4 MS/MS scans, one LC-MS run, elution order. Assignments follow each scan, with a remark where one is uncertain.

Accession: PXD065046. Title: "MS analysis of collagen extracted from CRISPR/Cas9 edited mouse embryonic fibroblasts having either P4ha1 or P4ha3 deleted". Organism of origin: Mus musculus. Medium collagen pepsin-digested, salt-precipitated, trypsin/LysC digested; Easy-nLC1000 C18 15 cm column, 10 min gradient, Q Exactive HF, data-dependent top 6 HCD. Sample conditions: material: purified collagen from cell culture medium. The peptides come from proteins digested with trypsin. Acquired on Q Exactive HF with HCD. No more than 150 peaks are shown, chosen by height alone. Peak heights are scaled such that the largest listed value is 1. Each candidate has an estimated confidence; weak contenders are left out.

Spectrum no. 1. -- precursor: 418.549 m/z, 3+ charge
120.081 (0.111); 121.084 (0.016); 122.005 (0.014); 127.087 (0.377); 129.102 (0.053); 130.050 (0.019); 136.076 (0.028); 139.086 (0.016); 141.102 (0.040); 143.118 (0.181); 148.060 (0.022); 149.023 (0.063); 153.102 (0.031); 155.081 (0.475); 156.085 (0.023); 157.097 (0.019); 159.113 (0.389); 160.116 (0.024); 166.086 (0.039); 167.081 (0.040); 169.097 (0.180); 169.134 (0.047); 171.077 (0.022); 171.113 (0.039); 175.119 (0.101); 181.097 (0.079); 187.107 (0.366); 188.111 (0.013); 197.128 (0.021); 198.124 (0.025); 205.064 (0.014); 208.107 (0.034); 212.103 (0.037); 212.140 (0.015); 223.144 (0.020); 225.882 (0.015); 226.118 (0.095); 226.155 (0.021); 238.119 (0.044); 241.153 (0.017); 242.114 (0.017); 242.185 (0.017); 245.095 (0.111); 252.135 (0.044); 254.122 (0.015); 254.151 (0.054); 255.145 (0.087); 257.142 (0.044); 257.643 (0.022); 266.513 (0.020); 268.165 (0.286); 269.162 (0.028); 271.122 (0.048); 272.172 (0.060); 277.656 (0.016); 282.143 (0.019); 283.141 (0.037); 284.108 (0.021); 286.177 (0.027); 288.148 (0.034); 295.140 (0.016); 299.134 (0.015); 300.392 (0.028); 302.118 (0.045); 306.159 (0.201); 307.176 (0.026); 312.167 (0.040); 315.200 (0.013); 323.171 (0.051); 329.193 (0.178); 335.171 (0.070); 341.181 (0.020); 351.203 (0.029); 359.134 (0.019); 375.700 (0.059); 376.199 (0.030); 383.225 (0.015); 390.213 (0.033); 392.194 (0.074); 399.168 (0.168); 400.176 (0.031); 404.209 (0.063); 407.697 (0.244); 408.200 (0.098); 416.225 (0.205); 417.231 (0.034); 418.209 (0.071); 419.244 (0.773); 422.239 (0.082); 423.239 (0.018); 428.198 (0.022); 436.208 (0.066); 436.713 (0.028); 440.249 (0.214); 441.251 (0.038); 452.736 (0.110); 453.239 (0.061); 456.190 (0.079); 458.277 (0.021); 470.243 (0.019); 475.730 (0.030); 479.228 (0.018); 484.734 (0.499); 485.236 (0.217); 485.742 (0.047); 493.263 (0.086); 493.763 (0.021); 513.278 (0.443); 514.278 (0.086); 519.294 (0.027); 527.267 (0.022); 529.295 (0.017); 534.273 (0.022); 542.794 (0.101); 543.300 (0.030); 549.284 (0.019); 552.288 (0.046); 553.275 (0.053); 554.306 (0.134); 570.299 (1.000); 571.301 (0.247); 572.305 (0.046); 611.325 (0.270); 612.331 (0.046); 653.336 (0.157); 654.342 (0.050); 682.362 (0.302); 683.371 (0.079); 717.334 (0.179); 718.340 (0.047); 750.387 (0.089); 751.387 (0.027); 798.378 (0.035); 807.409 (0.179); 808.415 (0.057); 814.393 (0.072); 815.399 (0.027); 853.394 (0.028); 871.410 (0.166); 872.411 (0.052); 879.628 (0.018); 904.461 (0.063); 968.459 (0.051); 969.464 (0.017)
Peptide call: VSVPGPM(+15.99)GPSGPR - 98%
Assignments: int(PG-28) (127.087) | int(PG) (155.081) | int(PG) isotope (156.085) | a2 (159.113) | a2 isotope (160.116) | b2-18 (169.097) | int(VP-28) (169.134) | y1 (175.119) | b2 (187.107) | b2 isotope (188.111) | int(VP) (197.128) | int(M(+15.99)G) (205.064) | int(GPS) (242.114) | int(PM(+15.99)) (245.095) | int(PGP) (252.135) | int(VPG) (254.151) | y2-17 (255.145) | y5^2 (257.142) | y5^2 isotope (257.643) | b3-18 (268.165) | y2 (272.172) | b3 (286.177) | int(GPSG) (299.134) | int(GPM(+15.99)) (302.118) | y3-17 (312.167) | y3 (329.193) | int(SVPG) (341.181) | int(VPGP) (351.203) | int(GPM(+15.99)G) (359.134) | y8-64^2 (375.700) | y8-64^2 isotope (376.199) | b4 (383.225) | int(PGPM(+15.99)) (399.168) | int(PGPM(+15.99)) isotope (400.176) | y9-64^2 (404.209) | y8^2 (407.697) | y8^2 isotope (408.200) | y4 (416.225) | y4 isotope (417.231) | b5-18 (422.239) | b5-18 isotope (423.239) | y9^2 (436.208) | y9^2 isotope (436.713) | b5 (440.249) | b5 isotope (441.251) | y10-64^2 (452.736) | y10-64^2 isotope (453.239) | int(PGPM(+15.99)G) (456.190) | y10-18^2 (475.730) | y10^2 (484.734) | y10^2 isotope (485.236) | y10^2 2nd isotope (485.742) | y5 (513.278) | y5 isotope (514.278) | b6-18 (519.294) | y11^2 (534.273) | y6-18 (552.288) | y6-17 (553.275) | y6 (570.299) | y6 isotope (571.301) | y6 2nd isotope (572.305) | y7-64 (653.336) | y7-64 isotope (654.342) | y7 (717.334) | y7 isotope (718.340) | y8-64 (750.387) | y8-64 isotope (751.387) | y9-64 (807.409) | y9-64 isotope (808.415) | y8 (814.393) | y8 isotope (815.399) | y9-18 (853.394) | y9 (871.410) | y9 isotope (872.411) | y10-64 (904.461) | y10 (968.459) | y10 isotope (969.464)

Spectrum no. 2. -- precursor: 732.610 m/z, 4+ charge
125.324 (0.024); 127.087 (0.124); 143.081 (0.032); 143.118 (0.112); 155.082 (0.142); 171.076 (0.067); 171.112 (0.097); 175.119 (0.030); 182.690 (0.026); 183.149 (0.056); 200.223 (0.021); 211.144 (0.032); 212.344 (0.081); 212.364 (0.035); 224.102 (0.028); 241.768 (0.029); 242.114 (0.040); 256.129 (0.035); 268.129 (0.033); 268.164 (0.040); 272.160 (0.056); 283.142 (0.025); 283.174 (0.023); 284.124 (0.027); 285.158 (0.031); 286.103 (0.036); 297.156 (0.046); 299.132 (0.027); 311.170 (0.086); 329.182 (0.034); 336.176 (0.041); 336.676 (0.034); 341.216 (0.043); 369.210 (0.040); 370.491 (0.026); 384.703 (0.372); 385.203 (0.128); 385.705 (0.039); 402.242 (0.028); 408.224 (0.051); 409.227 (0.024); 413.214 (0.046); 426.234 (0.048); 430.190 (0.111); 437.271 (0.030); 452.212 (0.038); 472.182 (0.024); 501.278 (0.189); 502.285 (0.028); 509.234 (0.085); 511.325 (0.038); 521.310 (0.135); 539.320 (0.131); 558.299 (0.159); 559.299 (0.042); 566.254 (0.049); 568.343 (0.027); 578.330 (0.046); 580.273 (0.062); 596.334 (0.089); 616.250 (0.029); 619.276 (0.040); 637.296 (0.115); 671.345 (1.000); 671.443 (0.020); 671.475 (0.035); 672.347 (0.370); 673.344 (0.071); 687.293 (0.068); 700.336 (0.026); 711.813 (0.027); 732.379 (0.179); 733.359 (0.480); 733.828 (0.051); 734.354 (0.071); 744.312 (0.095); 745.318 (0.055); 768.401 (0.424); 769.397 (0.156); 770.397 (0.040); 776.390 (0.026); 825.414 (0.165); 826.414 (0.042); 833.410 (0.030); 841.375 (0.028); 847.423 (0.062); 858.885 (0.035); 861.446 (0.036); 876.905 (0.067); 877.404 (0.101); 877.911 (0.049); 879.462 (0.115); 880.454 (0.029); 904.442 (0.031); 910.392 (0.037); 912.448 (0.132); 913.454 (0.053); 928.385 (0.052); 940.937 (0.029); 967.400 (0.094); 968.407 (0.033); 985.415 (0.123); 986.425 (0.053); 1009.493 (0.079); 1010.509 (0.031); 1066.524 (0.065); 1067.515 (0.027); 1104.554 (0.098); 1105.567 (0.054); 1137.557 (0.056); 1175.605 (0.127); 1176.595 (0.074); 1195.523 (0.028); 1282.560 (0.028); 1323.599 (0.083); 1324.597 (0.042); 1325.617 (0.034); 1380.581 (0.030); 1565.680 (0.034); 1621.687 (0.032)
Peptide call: GLTGPIGP(+15.99)P(+15.99)GP(+15.99)AGAP(+15.99)GDKGEAGPSGPP(+15.99)GPTGAR - 60%; or GLTGPIGP(+15.99)P(+15.99)GPAGAP(+15.99)GDKGEAGP(+15.99)SGPP(+15.99)GPTGAR - 15%
The fragments leave the site open.
Assignments under the best match: int(GP-28) (127.087) | int(GP(+15.99)-28) (143.081) | a2 (143.118) | int(GP) (155.082) | int(GP(+15.99)) (171.076) | b2 (171.112) | y1 (175.119) | int(PI-28) (183.149) | int(PI) (211.144) | int(GP(+15.99)A) (242.114) | int(TGP) (256.129) | int(GPP(+15.99)) (268.129) | int(GPI) (268.164) | b3 (272.160) | int(GP(+15.99)P(+15.99)) (284.124) | int(P(+15.99)GD) (286.103) | int(GP(+15.99)AG) (299.132) | b4-18 (311.170) | b4 (329.182) | y7^2 (336.176) | y7^2 isotope (336.676) | int(LTGP) (369.210) | y8^2 (384.703) | y8^2 isotope (385.203) | y8^2 2nd isotope (385.705) | b5-18 (408.224) | b5-18 isotope (409.227) | y9^2 (413.214) | b5 (426.234) | int(DKGE) (430.190) | int(PSGPP(+15.99)) (452.212) | y5 (501.278) | y5 isotope (502.285) | int(PSGPP(+15.99)G) (509.234) | a6 (511.325) | b6-18 (521.310) | b6 (539.320) | y6 (558.299) | y6 isotope (559.299) | a7 (568.343) | b7-18 (578.330) | b7 (596.334) | y7 (671.345) | y7 isotope (672.347) | y7 2nd isotope (673.344) | y8 (768.401) | y8 isotope (769.397) | y8 2nd isotope (770.397) | y9 (825.414) | y9 isotope (826.414) | b10-18 (861.446) | b10 (879.462) | b10 isotope (880.454) | y20^2 (904.442) | y10 (912.448) | y10 isotope (913.454) | y11 (1009.493) | y11 isotope (1010.509) | y12 (1066.524) | y12 isotope (1067.515) | y13 (1137.557)

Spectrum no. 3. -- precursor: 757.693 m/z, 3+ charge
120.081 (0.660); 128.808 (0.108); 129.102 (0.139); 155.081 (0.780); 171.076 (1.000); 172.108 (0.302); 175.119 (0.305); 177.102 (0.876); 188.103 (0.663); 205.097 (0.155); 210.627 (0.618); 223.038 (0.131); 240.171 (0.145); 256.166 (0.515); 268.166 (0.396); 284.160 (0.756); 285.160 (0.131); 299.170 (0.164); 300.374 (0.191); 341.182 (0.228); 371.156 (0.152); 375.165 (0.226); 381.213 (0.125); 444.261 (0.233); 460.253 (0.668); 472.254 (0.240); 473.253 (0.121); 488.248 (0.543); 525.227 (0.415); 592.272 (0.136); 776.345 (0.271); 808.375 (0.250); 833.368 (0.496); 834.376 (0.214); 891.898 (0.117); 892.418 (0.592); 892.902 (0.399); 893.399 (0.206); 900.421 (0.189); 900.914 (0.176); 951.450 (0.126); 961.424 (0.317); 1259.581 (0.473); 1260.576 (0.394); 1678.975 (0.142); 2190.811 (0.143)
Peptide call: GFP(+15.99)GLPGPSGEP(+15.99)GKQGPSGSSGER - 35%
Assignments: imm. F (120.081) | y1 (175.119) | a2 (177.102) | b2 (205.097) | int(GLP) (268.166) | int(P(+15.99)GL) (284.160) | int(P(+15.99)GL) isotope (285.160) | int(P(+15.99)GK) (299.170) | int(PSGE) (371.156) | b4 (375.165) | int(P(+15.99)GLP) (381.213) | a5 (460.253) | b5 (488.248) | int(PGPSGE) (525.227) | y6 (592.272) | y8 (776.345) | b9-18 (808.375) | y9 (833.368) | y9 isotope (834.376) | y19^2 (892.418) | y10 (961.424) | y13 (1259.581) | y13 isotope (1260.576)

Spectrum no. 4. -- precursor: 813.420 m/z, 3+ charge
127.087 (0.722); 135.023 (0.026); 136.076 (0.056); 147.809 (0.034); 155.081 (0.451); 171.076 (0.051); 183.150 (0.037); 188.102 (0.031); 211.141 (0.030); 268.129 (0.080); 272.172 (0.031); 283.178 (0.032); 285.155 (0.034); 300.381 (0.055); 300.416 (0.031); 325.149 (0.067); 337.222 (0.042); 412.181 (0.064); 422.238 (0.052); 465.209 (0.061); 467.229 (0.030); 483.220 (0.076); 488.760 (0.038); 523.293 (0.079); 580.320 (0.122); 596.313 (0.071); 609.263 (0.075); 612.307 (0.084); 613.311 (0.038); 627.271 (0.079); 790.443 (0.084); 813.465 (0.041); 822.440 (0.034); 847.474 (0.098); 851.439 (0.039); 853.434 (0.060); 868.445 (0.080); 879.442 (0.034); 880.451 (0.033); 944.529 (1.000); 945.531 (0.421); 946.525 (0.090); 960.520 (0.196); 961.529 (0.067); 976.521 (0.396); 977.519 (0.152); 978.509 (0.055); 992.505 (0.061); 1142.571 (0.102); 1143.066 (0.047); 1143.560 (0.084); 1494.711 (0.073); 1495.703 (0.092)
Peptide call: GPP(+15.99)GSAGSP(+15.99)GKDGLNGLPGPIGPPGPR - 35%
Assignments: a2 (127.087) | b2 (155.081) | int(P(+15.99)G) (171.076) | int(LP-28) (183.150) | int(LP) (211.141) | b3 (268.129) | y2 (272.172) | int(GLN) (285.155) | b4 (325.149) | b5 (412.181) | int(PGPIG) (422.238) | b6-18 (465.209) | b6 (483.220) | y5 (523.293) | y6 (580.320) | b8-18 (609.263) | b8 (627.271) | y8 (790.443) | y9 (847.474) | y10 (944.529) | y10 isotope (945.531) | y10 2nd isotope (946.525) | y21^2 (978.509) | y25^2 (1142.571) | y25^2 isotope (1143.066) | y25^2 2nd isotope (1143.560) | b17 (1494.711) | b17 isotope (1495.703)